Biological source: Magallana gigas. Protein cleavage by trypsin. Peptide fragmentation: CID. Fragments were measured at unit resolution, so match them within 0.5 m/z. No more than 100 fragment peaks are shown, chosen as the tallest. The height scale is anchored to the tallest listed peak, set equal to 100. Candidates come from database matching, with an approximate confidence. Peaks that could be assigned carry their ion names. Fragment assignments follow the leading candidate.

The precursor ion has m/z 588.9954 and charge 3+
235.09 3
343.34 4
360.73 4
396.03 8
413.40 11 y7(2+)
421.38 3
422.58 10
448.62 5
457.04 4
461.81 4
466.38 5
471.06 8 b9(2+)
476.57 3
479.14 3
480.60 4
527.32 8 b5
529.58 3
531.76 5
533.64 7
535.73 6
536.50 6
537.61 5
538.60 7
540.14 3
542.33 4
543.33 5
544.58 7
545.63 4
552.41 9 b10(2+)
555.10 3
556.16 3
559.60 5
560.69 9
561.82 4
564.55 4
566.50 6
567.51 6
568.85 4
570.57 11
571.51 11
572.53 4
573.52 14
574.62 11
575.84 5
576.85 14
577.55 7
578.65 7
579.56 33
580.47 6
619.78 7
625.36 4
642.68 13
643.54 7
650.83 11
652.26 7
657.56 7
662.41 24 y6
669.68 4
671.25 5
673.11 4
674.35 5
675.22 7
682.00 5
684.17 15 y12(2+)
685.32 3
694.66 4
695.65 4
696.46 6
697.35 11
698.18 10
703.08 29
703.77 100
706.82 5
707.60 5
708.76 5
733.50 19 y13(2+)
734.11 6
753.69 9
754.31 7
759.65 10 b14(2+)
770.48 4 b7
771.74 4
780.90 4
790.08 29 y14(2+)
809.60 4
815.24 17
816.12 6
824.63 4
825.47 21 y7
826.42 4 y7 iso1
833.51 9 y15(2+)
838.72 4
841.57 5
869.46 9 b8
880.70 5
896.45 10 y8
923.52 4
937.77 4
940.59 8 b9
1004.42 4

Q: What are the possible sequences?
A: VSIVQDKVAYAEITTK
How sure: 0.99

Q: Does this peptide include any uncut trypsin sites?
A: No cut occurred after K7, so the count is 1.

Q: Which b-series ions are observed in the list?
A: b5, b7, b8, b9, b10 and b14.

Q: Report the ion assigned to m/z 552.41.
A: At m/z 552.41 the ion is b10(2+), which denotes the first 10 residues (VSIVQDKVAY), charge 2+.